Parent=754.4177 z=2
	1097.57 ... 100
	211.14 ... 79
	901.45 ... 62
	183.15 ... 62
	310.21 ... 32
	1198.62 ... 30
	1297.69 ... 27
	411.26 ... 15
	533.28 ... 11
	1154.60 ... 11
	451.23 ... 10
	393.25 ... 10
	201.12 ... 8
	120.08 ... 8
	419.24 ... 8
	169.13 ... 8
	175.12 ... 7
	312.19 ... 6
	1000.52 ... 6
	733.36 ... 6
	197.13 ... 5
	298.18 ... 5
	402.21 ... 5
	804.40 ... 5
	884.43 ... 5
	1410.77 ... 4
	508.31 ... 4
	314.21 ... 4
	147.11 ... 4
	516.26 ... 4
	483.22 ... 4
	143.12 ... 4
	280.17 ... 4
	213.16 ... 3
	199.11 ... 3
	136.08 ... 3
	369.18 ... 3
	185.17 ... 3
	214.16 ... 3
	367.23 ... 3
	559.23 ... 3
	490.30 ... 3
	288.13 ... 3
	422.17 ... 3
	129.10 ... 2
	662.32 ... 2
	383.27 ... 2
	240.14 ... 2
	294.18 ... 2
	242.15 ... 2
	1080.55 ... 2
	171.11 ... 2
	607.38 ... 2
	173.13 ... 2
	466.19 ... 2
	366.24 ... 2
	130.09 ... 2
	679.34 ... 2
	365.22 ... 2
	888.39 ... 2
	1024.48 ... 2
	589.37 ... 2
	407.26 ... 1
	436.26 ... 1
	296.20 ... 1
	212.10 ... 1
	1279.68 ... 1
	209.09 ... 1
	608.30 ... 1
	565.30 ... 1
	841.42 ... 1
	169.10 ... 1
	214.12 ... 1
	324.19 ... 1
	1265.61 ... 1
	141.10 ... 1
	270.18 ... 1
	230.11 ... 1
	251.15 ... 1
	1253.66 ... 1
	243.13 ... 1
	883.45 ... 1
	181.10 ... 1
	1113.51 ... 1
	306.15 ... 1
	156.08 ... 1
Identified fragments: 175.12 -> y(1) +R, 419.24 -> y(3) +PF, 533.28 -> y(4) +N, 733.36 -> y(6) +AE, 804.40 -> y(7) +A, 901.45 -> y(8) +P, 451.23 -> y(8) 2+, 1000.52 -> y(9) +V, 1097.57 -> y(10) +P, 1198.62 -> y(11) +T, 1297.69 -> y(12) +V, 1410.77 -> y(13) +L, 211.14 -> b(2) +PL, 310.21 -> b(3) +V, 411.26 -> b(4) +T, 508.31 -> b(5) +P, 607.38 -> b(6) +V, 402.21 -> y(3)-NH3, 516.26 -> y(4)-NH3, 883.45 -> y(8)-H2O, 884.43 -> y(8)-NH3, 1080.55 -> y(10)-NH3, 1279.68 -> y(12)-H2O, 393.25 -> b(4)-H2O, 490.30 -> b(5)-H2O, 589.37 -> b(6)-H2O, 183.15 -> a(2), 383.27 -> a(4), 141.10 -> internal-PA-CO, 169.10 -> internal-PA, 169.13 -> internal-PV-CO, 171.11 -> internal-TP-CO, 173.13 -> internal-VT-CO, 181.10 -> internal-TP-H2O, 185.17 -> internal-LV-CO, 197.13 -> internal-PV, 199.11 -> internal-TP, 201.12 -> internal-VT, 212.10 -> internal-NP, 213.16 -> internal-LV, 240.14 -> internal-PAA, 280.17 -> internal-VTP-H2O, 294.18 -> internal-PVP, 296.20 -> internal-LVT-H2O, 298.18 -> internal-VTP, 314.21 -> internal-LVT, 365.22 -> internal-PVPA, 369.18 -> internal-PAAE, 436.26 -> internal-PVPAA, 483.22 -> internal-PAAEN, 565.30 -> internal-PVPAAE, 120.08 -> imm. F
Leading candidate: PLVTPVPAAENPFR (confidence 0.99)
Mods: none
Chemical formula: C70H110N18O19
Theoretical neutral mass: 1506.8195 Da
Error: +0.9 ppm
Precursor neutral mass: 1506.821 Da

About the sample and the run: The sample is from Homo sapiens. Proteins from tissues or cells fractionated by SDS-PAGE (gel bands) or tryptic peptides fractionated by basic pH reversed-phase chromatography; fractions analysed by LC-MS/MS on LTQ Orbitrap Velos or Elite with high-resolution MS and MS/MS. Conditions of this sample: clinical group: histologically normal; time: fetal; material: brain; extract: basic reversed-phase peptide fractionation; method: basic reversed-phase fractionation, LTQ Orbitrap Elite; fraction: 05. The method of fragmentation was HCD.